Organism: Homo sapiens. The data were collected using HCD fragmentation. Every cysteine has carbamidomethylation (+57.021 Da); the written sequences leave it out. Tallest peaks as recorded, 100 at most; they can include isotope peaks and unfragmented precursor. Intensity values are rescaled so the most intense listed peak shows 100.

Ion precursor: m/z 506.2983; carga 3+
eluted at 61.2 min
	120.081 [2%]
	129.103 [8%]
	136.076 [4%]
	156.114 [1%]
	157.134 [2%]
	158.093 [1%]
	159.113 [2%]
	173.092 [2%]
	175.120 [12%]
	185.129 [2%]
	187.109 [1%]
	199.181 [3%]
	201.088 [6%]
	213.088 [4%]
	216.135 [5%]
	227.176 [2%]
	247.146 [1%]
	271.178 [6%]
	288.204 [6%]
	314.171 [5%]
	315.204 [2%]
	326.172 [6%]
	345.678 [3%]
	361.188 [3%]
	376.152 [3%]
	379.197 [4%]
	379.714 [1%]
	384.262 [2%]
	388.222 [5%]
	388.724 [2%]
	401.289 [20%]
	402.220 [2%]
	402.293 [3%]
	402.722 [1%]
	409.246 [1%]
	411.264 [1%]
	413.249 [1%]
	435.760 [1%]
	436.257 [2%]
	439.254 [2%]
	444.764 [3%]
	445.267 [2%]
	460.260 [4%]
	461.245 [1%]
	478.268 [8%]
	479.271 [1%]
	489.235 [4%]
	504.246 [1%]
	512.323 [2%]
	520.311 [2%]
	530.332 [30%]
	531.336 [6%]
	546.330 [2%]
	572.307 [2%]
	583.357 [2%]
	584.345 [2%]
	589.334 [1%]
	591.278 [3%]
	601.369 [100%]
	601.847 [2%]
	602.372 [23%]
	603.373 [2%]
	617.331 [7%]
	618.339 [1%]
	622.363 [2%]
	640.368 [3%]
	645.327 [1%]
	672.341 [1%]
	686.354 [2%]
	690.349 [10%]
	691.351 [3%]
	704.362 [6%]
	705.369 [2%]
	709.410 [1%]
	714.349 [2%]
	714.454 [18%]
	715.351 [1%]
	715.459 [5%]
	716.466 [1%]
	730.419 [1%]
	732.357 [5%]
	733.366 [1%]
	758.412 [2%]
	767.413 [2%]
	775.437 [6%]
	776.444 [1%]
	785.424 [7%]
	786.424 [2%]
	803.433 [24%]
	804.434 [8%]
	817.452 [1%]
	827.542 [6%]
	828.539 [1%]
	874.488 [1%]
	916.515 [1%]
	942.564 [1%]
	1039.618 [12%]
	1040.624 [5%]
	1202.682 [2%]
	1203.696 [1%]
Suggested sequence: VSKYPDLIAELLR (99%)
Formula: C70H117N17O20
Precursor mass error: +4.6 ppm
Share of listed intensity explained: 85%
Backbone bonds with an ion: 12 of 12
Source protein: Dipeptidase 1 (DPEP1, P16444)
Position in protein: 318-330
Precursor neutral mass: 1515.873 Da
Matched peaks:
- 136.076: imm Y
- 157.134: int IA-CO
- 158.093: y1-NH3
- 159.113: a2
- 173.092: int AE-CO
- 175.120: y1
- 185.129: int IA
- 187.109: b2
- 199.181: int LI-CO
- 201.088: int AE
- 213.088: int PD
- 216.135: int SK
- 227.176: int LI
- 271.178: y2-NH3
- 288.204: y2
- 314.171: int IAE
- 315.204: b3
- 326.172: int PDL
- 345.678: b6++
- 361.188: int SKY-H2O
- 376.152: int YPD
- 379.197: int SKY
- 384.262: y3-NH3
- 401.289: y3
- 402.220: b7++
- 402.293: y3 13C
- 402.722: b7++ 13C
- 439.254: int PDLI
- 460.260: b4-H2O
- 461.245: b4-NH3
- 478.268: b4
- 479.271: b4 13C
- 489.235: int YPDL
- 504.246: int KYPD
- 512.323: y4-H2O
- 520.311: y9++
- 530.332: y4
- 531.336: y4 13C
- 583.357: y5-H2O
- 584.345: y5-NH3
- 601.369: y5
- 601.847: y10++
- 602.372: y5 13C
- 603.373: y5 13C2
- 672.341: b6-H2O
- 690.349: b6
- 691.351: b6 13C
- 709.410: y12++
- 714.454: y6
- 715.459: y6 13C
- 716.466: y6 13C2
- 775.437: a7
- 776.444: a7 13C
- 785.424: b7-H2O
- 786.424: b7-H2O 13C
- 803.433: b7
- 804.434: b7 13C
- 827.542: y7
- 828.539: y7 13C
- 916.515: b8
- 942.564: y8
- 1039.618: y9
- 1040.624: y9 13C
- 1202.682: y10